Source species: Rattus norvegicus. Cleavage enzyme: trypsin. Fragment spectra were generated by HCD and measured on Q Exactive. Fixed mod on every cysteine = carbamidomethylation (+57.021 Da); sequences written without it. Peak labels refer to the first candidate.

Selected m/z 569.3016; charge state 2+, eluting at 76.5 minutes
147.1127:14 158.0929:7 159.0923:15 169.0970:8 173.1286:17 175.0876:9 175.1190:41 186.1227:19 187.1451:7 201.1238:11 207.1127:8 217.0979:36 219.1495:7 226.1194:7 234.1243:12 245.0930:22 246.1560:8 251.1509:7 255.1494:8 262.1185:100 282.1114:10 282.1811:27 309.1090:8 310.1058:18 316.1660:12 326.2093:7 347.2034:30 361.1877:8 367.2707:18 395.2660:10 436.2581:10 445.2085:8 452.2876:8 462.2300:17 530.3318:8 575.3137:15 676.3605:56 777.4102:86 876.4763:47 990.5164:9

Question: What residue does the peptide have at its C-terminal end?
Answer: Arginine (R)

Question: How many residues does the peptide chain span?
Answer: It has 10 residues.

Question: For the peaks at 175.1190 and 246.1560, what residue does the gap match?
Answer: The observed gap, 71.0370, agrees with the residue mass of alanine (A), 71.0371.

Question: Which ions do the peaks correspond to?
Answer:
y(1) +R: 175.1190
y(2) +A: 246.1560
y(3) +T: 347.2034
y(5) +ID: 575.3137
y(7) +TT: 777.4102
y(8) +V: 876.4763
y(9) +N: 990.5164
b(2) +FN: 262.1185
b(3) +V: 361.1877
b(4) +T: 462.2300
b(6) +TI: 676.3605
y(1)-NH3: 158.0929
b(2)-NH3: 245.0930
b(4)-NH3: 445.2085
a(2): 234.1243
internal VT-CO: 173.1286
internal VT: 201.1238

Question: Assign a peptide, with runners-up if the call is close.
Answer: FNVTTIDTAR
How sure: 99%

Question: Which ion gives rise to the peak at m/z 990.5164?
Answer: m/z 990.5164 is y(9): the last 9 residues (NVTTIDTAR), charge 1+.